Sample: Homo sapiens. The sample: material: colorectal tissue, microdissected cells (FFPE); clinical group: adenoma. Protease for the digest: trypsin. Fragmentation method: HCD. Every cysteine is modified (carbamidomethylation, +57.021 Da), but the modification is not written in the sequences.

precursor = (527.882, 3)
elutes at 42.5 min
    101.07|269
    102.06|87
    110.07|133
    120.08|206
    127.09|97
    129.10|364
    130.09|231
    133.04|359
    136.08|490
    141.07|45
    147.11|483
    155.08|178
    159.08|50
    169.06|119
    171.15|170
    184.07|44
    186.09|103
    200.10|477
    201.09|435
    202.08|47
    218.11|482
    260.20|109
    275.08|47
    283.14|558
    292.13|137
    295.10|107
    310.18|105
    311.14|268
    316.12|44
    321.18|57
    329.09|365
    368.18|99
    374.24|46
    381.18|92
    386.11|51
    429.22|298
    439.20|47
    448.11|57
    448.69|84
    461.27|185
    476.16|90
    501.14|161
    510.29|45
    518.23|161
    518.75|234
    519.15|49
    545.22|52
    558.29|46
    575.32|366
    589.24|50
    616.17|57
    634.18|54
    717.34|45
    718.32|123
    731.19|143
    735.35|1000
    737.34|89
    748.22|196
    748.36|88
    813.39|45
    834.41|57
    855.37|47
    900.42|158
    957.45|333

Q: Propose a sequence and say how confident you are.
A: EGCGDDNVCNSNLK, 99%

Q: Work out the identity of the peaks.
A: 102.06 = a_1 | 129.10 = y_1-H2O | 130.09 = y_1-NH3 | 133.04 = Imm-C(cam) | 147.11 = y_1 | 159.08 = a_2 | 169.06 = b_2-H2O | 260.20 = y_2 | 275.08 = internal-GCG | 316.12 = internal-NSN | 329.09 = b_3-H2O | 368.18 = y_6++ | 374.24 = y_3 | 386.11 = b_4-H2O | 448.11 = internal-CGDD | 461.27 = y_4 | 476.16 = internal-CNSN | 501.14 = b_5-H2O | 519.15 = b_5 | 558.29 = y_5-NH3 | 575.32 = y_5 | 616.17 = b_6-H2O | 634.18 = b_6 | 717.34 = y_6-H2O | 718.32 = y_6-NH3 | 731.19 = b_7-NH3 | 735.35 = y_6 | 748.22 = b_7 | 834.41 = y_7
Probable second peptide in the scan: PGSSTDSLYK [z=2] - 155.08 = b_2 | 310.18 = y_2 | 510.29 = y_4 | 545.22 = b_6 | 813.39 = y_7 | 900.42 = y_8 | 957.45 = y_9